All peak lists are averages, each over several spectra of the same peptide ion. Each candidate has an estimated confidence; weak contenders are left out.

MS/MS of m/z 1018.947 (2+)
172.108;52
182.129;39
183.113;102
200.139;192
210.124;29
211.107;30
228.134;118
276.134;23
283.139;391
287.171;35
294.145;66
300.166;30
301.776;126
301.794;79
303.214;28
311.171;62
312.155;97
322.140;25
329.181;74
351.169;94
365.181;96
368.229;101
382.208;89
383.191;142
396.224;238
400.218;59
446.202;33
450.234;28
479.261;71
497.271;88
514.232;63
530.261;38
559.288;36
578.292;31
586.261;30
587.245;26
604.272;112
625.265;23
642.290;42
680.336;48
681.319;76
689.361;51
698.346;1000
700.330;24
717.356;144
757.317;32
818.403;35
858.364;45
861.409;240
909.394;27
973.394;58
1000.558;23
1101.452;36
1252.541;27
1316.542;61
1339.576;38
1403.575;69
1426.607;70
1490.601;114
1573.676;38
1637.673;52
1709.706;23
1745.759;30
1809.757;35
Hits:
- QVTAFSSSQQDTDQYGM[Oxidation]K (prob. 99%)
Mods: oxidation on M17; Calculated mass: 2035.8793 Da; Residues the ladder does not order: Q1-V2, S8-Q9, M17-K18
Labelled peaks: 294.15 [y(2)] | 351.17 [y(3)] | 514.23 [y(4)] | 642.29 [y(5)] | 757.32 [y(6)] | 858.36 [y(7)] | 973.39 [y(8)] | 1101.45 [y(9)] | 1316.54 [y(11)] | 1403.58 [y(12)] | 1490.60 [y(13)] | 1637.67 [y(14)] | 1809.76 [y(16)] | 228.13 [b(2)] | 329.18 [b(3)] | 400.22 [b(4)] | 276.13 [y(2)-H2O] | 287.17 [y(3)-CH4SO] | 450.23 [y(4)-CH4SO] | 578.29 [y(5)-CH4SO] | 625.27 [y(5)-NH3] | 909.39 [y(8)-CH4SO] | 1252.54 [y(11)-CH4SO] | 1339.58 [y(12)-CH4SO] | 1426.61 [y(13)-CH4SO] | 1573.68 [y(14)-CH4SO] | 1745.76 [y(16)-CH4SO] | 210.12 [b(2)-H2O] | 211.11 [b(2)-NH3] | 311.17 [b(3)-H2O] | 312.16 [b(3)-NH3] | 382.21 [b(4)-H2O] | 383.19 [b(4)-NH3] | 530.26 [b(5)-NH3] | 200.14 [a(2)] | 322.14 [internal-FSS]

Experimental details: The sample derives from Escherichia coli. Fragmentation = HCD.